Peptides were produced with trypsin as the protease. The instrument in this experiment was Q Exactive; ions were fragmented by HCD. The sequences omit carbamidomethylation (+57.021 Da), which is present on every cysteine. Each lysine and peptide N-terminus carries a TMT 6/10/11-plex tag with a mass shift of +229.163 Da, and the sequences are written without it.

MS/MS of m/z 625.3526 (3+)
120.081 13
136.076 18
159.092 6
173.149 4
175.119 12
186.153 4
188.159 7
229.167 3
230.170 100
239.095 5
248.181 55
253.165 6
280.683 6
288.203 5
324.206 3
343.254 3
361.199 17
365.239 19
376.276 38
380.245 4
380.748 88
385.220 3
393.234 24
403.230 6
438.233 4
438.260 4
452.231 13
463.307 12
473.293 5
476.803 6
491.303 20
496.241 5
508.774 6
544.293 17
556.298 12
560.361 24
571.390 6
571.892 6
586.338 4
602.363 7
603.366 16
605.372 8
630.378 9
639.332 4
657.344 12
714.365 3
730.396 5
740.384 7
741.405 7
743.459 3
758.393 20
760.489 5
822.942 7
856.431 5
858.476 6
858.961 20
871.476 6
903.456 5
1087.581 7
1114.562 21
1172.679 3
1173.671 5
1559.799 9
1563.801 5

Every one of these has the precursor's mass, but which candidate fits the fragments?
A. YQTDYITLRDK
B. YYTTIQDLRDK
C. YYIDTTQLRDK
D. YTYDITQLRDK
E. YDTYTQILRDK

Choice B, YYTTIQDLRDK. Number of matched b and y ions: 8 for A, 13 for B, 9 for C, 9 for D and 8 for E.

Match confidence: confident, 99%
Peak labels:
376.276 → y1 +K
491.303 → y2 +D
324.206 → y3^2+ +R
760.489 → y4 +L
380.748 → y4^2+
438.260 → y5^2+ +D
741.405 → y10^2+
393.234 → b1 +Y
556.298 → b2 +Y
657.344 → b3 +T
758.393 → b4 +T
871.476 → b5 +I
1114.562 → b7 +QD
473.293 → y2-H2O
630.378 → y3-NH3
743.459 → y4-NH3
639.332 → b3-H2O
740.384 → b4-H2O
365.239 → a1
730.396 → a4
385.220 → internal DLR
136.076 → immonium Y
230.170 → whole tag